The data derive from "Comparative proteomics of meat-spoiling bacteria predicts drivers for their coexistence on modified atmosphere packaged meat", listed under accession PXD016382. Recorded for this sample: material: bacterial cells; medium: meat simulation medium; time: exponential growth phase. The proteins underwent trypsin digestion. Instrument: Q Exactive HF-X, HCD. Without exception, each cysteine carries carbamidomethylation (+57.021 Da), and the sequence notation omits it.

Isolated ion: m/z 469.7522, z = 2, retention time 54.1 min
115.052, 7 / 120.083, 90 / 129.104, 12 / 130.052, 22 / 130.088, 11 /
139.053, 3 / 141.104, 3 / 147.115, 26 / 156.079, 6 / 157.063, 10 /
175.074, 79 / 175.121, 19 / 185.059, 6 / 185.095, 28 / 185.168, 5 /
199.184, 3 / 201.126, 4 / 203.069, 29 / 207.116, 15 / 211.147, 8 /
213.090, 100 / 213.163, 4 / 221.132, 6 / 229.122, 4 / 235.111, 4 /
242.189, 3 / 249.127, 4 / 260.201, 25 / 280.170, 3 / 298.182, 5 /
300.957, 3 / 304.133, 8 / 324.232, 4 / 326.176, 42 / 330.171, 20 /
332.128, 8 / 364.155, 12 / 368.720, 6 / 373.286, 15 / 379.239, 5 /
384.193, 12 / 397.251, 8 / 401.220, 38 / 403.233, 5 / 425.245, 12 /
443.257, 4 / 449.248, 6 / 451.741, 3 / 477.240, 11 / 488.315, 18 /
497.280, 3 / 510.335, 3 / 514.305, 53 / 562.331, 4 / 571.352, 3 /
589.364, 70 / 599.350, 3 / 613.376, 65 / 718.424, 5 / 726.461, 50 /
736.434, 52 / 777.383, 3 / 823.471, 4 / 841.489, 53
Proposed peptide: DSFTDLLK
Certainty: 0.99
Could also be: nothing close
Mods: none
Mass error: +15.1 ppm
Neutral mass: 937.490 Da
Order taken from the database: none
Annotation:
* 120.083 = immonium F
* 175.074 = a2+
* 589.364 = y5+
* 736.434 = y6+
* 203.069 = b2+
* 147.115 = y1+
* 260.201 = y2+
* 330.171 = internal-TDL
* 488.315 = y4+
* 373.286 = y3+
* 364.155 = internal-FTD
* 129.104 = y1-H2O+
* 130.088 = y1-NH3+
* 477.240 = internal-FTDL
* 332.128 = b3-H2O+
* 368.720 = y6++
* 185.059 = b2-H2O+
* 403.233 = y7-H2O++
* 718.424 = y6-H2O+
* 443.257 = internal-TDLL
* 823.471 = y7+
* 571.352 = y5-H2O+
* 242.189 = y2-H2O+